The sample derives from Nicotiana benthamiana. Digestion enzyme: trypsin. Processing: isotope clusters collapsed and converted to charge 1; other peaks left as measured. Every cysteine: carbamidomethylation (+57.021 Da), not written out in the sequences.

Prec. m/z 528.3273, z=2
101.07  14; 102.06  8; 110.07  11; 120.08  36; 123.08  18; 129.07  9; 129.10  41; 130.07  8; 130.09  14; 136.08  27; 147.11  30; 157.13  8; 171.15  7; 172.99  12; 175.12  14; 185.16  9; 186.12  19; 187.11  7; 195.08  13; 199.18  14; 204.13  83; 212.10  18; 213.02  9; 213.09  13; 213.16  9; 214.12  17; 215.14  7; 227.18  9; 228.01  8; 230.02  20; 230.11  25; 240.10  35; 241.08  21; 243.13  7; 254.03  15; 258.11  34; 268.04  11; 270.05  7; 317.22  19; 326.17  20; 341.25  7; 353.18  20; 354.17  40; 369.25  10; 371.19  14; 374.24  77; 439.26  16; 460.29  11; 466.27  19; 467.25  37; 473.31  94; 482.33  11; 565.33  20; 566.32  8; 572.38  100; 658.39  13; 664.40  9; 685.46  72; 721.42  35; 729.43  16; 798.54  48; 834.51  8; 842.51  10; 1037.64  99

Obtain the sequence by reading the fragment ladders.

The precursor m/z of 528.3273 at charge 2+ translates to a neutral mass of 1054.640 Da.

y series, C-terminal residue first, counted from water plus a proton (19.018):
y1 147.11: +128.09 = K
y2 204.13: +57.02 = G
y3 317.22: +113.09 = L/I
y4 374.24: +57.02 = G
y5 473.31: +99.07 = V
y6 572.38: +99.07 = V
y7 685.46: +113.08 = L/I
y8 798.54: +113.08 = L/I
MH+ - last y ion: 257.11 = a gap consistent with A + W, or E + Q

In the b series, reading runs from the N-terminus and begins at a proton (1.007):
b2 258.11: +257.10 = a gap consistent with A + W, or C(+57.02) + P, or E + Q
b3 371.19: +113.08 = L/I

So far the sequence reads (257.10 Da)LLVVGLGK, with masses in place of the unread parts. Mass does not tell L from I, so L stands for either.

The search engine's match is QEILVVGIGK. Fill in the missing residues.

257.10: QE, 257.101 by calculation
Its calculated mass is 1054.639 Da, and the precursor gives 1054.640.

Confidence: very high, 99%
Ion assignments: 147.11: y1 +K, 204.13: y2 +G, 317.22: y3 +I, 374.24: y4 +G, 473.31: y5 +V, 572.38: y6 +V, 685.46: y7 +L, 798.54: y8 +I, 258.11: b2 +QE, 371.19: b3 +I, 129.10: y1-18, 130.09: y1-17, 186.12: y2-18, 187.11: y2-17, 240.10: b2-18, 241.08: b2-17, 353.18: b3-18, 354.17: b3-17, 466.27: b4-18, 467.25: b4-17, 565.33: b5-18, 566.32: b5-17, 664.40: b6-18, 721.42: b7-18, 834.51: b8-18, 101.07: a1, 230.11: a2, 185.16: int LV-28, 199.18: int IL-28, 213.16: int LV, 215.14: int EI-28, 227.18: int IL, 243.13: int EI, 369.25: int LVVG, 102.06: imm E